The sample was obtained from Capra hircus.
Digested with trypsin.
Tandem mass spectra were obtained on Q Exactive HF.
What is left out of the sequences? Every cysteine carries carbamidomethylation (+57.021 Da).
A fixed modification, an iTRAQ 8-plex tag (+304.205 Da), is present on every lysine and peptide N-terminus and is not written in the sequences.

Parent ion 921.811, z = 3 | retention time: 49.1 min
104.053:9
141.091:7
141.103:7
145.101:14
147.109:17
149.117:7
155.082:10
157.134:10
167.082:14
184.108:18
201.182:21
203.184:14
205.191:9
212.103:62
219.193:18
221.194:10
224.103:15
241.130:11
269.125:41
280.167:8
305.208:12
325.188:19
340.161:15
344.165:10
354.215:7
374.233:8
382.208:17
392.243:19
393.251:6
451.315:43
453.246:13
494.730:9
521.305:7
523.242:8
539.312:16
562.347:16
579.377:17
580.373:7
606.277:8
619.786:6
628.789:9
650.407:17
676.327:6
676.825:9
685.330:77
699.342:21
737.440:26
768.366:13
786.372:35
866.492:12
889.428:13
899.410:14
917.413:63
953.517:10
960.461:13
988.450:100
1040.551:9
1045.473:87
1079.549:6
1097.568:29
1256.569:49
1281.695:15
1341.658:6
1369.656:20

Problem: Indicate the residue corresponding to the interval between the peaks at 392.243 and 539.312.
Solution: The step is 147.069; phenylalanine (F) has residue mass 147.068 and matches it.

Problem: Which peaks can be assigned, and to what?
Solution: 451.315 y1+ +K, 579.377 y2+ +Q, 650.407 y3+ +A, 737.440 y4+ +S, 866.492 y5+ +E, 953.517 y6+ +S, 1040.551 y7+ +S, 1097.568 y8+ +G, 1281.695 y10+ +AI, 392.243 b1+ +S, 539.312 b2+ +F, 699.342 b3+ +C, 786.372 b4+ +S, 917.413 b5+ +M, 988.450 b6+ +A, 1045.473 b7+ +G, 1256.569 b9+ +PN, 1369.656 b10+ +L, 562.347 y2-NH3+, 1079.549 y8-H2O+, 521.305 b2-H2O+, 768.366 b4-H2O+, 899.410 b5-H2O+, 960.461 a6+, 1341.658 a10+, 155.082 int GP, 184.108 int PN-CO, 212.103 int PN, 269.125 int GPN, 325.188 int PNL, 340.161 int AGPN, 382.208 int GPNL, 104.053 immonium M

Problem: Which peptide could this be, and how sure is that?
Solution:
1. SFCSMAGPNLIAIGSSESAQK (99%)

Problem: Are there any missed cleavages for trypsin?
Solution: Missed sites: 0.

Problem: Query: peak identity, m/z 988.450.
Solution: The peak at m/z 988.450 is assigned to b6+, which represents the first 6 residues (SFCSMA), charge 1+.

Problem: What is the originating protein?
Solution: Dimethylarginine dimethylaminohydrolase 1 (DDAH1, A0A452FZF8), residues 176 to 196 (other genes whose proteins hold it: 1).

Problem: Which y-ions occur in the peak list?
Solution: y1, y2, y3, y4, y5, y6, y7, y8 and y10.